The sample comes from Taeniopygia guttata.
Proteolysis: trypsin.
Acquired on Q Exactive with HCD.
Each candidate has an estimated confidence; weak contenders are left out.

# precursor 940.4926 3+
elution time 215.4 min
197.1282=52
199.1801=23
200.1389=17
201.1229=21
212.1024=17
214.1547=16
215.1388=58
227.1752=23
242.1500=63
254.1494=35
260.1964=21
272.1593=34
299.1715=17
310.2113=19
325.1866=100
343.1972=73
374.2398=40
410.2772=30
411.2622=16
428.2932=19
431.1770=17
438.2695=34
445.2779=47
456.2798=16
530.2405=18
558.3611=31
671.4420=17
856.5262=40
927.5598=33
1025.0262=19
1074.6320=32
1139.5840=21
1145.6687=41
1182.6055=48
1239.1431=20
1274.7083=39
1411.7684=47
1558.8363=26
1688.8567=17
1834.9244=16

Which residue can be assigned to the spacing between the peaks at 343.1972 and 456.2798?
The two peaks differ by 113.0826; this matches leucine or isoleucine (L/I), residue mass 113.0841.

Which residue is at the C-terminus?
Lysine [K].

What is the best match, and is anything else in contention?
- AGLTLSDIDVFEFHEAFAGQILANLK 99%

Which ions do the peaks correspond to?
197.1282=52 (int LT-18)
199.1801=23 (int IL-28)
200.1389=17 (n/a)
201.1229=21 (int LS)
212.1024=17 (n/a)
214.1547=16 (a3)
215.1388=58 (int LT)
227.1752=23 (int IL)
242.1500=63 (b3)
254.1494=35 (int GLT-18)
260.1964=21 (y2)
272.1593=34 (int GLT)
299.1715=17 (int GQI)
310.2113=19 (n/a)
325.1866=100 (b4-18)
343.1972=73 (b4)
374.2398=40 (y3)
410.2772=30 (n/a)
411.2622=16 (n/a)
428.2932=19 (n/a)
431.1770=17 (int SDID)
438.2695=34 (b5-18)
445.2779=47 (y4)
456.2798=16 (b5)
530.2405=18 (n/a)
558.3611=31 (y5)
671.4420=17 (y6)
856.5262=40 (y8)
927.5598=33 (y9)
1025.0262=19 (y18^2)
1074.6320=32 (y10)
1139.5840=21 (n/a)
1145.6687=41 (y11)
1182.6055=48 (y21^2)
1239.1431=20 (y22^2)
1274.7083=39 (y12)
1411.7684=47 (y13)
1558.8363=26 (y14)
1688.8567=17 (n/a)
1834.9244=16 (n/a)